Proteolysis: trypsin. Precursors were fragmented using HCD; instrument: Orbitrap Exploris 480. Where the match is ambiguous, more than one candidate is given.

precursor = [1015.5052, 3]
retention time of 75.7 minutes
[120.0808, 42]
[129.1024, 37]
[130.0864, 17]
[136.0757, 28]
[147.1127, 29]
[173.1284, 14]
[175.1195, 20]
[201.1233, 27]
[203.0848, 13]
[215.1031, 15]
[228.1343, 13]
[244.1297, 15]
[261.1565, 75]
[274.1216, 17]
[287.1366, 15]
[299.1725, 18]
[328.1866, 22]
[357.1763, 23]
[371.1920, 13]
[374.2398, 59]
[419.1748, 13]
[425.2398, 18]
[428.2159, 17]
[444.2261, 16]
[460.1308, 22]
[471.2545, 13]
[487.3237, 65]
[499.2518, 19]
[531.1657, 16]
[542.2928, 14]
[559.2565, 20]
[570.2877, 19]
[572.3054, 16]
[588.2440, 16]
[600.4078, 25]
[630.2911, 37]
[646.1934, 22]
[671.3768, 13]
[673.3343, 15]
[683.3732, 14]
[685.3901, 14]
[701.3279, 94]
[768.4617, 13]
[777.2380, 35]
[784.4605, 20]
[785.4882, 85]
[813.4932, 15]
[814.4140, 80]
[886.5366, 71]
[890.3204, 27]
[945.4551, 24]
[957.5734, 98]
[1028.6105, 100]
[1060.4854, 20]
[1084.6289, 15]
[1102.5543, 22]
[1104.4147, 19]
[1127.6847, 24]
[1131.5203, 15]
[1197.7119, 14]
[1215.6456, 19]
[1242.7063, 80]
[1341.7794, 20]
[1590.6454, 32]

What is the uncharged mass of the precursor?
3043.494 Da, from (m/z − 1.00728) × 3.

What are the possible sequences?
#1 MAAGLDAAIMDANDDDLVDVAATGQILLNK (prob. 0.99)

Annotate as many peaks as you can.
| m/z | ion |
|---|---|
| 147.1127 | y1 |
| 261.1565 | y2 |
| 374.2398 | y3 |
| 487.3237 | y4 |
| 600.4078 | y5 |
| 785.4882 | y7 |
| 886.5366 | y8 |
| 957.5734 | y9 |
| 1028.6105 | y10 |
| 1127.6847 | y11 |
| 1242.7063 | y12 |
| 1341.7794 | y13 |
| 203.0848 | b2 |
| 274.1216 | b3 |
| 444.2261 | b5 |
| 559.2565 | b6 |
| 630.2911 | b7 |
| 701.3279 | b8 |
| 814.4140 | b9 |
| 945.4551 | b10 |
| 1060.4854 | b11 |
| 1131.5203 | b12 |
| 1590.6454 | b16 |
| 129.1024 | y1-H2O |
| 130.0864 | y1-NH3 |
| 244.1297 | y2-NH3 |
| 768.4617 | y7-NH3 |
| 673.3343 | a8 |
| 215.1031 | internal VD |
| 228.1343 | internal LN |
| 287.1366 | internal TGQ |
| 299.1725 | internal GQI |
| 328.1866 | internal DLV |
| 357.1763 | internal AGLD |
| 371.1920 | internal LDAA |
| 460.1308 | internal NDDD |

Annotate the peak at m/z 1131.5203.
For m/z 1131.5203, the assignment is b12: the first 12 residues (MAAGLDAAIMDA), charge 1+.

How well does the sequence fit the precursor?
The theoretical m/z is 1015.5020, which gives an error of +3.1 ppm.

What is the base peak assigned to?
m/z 1028.6105 is identified as y10, representing the last 10 residues (AATGQILLNK), charge 1+.